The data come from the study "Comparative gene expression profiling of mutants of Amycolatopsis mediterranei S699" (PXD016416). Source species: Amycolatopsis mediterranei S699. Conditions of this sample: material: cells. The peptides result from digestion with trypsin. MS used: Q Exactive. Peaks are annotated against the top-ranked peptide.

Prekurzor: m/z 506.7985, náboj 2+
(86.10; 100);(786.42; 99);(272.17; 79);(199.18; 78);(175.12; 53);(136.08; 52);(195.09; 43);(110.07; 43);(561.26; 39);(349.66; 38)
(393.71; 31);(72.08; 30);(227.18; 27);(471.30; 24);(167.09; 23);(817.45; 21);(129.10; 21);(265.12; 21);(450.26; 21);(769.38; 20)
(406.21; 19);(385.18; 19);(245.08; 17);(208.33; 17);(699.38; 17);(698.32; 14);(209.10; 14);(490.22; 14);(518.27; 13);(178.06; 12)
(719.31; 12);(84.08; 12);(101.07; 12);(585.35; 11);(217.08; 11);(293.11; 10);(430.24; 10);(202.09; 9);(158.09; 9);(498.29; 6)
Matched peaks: 175.12 -> y1; 471.30 -> y4; 585.35 -> y5; 699.38 -> y6; 786.42 -> y7; 393.71 -> y7^2; 450.26 -> y8^2; 227.18 -> b2; 158.09 -> y1-NH3; 199.18 -> a2; 498.29 -> precursor-NH3^2; 84.08 -> immonium K-NH3; 86.10 -> immonium L/I
Top hit: LLSNNPAKR
Match confidence: secure, 99%
Molecular formula: C43H77N15O13; Precursor error: -0.1 ppm; Backbone bonds with an ion: 6 of 8; Taxon: Amycolatopsis mediterranei; Neutral mass: 1011.582 Da; Order not shown by the fragments: P6-K8